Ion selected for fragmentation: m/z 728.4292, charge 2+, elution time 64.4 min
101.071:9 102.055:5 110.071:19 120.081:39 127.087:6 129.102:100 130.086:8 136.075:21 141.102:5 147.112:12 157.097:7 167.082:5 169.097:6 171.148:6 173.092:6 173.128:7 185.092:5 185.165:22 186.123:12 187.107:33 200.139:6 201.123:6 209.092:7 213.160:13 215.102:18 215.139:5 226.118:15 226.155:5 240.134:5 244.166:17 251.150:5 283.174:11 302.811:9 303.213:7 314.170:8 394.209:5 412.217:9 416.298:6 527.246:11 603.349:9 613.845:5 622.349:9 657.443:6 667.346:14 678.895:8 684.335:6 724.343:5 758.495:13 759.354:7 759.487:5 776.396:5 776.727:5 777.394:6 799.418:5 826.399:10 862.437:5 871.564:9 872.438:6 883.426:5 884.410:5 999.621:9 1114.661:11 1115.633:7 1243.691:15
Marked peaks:
y1 +K 147.112
y2 +R 303.213
y3 +L 416.298
y5 +QI 657.443
y6 +T 758.495
y7 +L 871.564
y8 +Q 999.621
y9 +D 1114.661
y10 +E 1243.691
y10(2+) 622.349
y11(2+) +L 678.895
b2 +VL 213.160
b7 799.418
y1-18 129.102
y1-17 130.086
y10-17(2+) 613.845
a2 185.165
immonium Q 101.071
immonium E 102.055
Peptide: VLEDQLTQILRK
P(correct): 0.99
Calculated mass: 1454.8457 Da
Error: -1.3 ppm
Share of listed intensity explained: 39%
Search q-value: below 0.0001
Protein match: HECT domain E3 ubiquitin protein ligase 4 (Hectd4, E9Q2E4)
Position in protein: 3731-3742
Precursor neutral mass: 1454.844 Da

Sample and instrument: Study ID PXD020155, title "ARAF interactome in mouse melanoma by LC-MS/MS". The sample was obtained from Mus musculus. Digest: trypsin. Fragmentation by HCD; spectra measured on Q Exactive HF-X.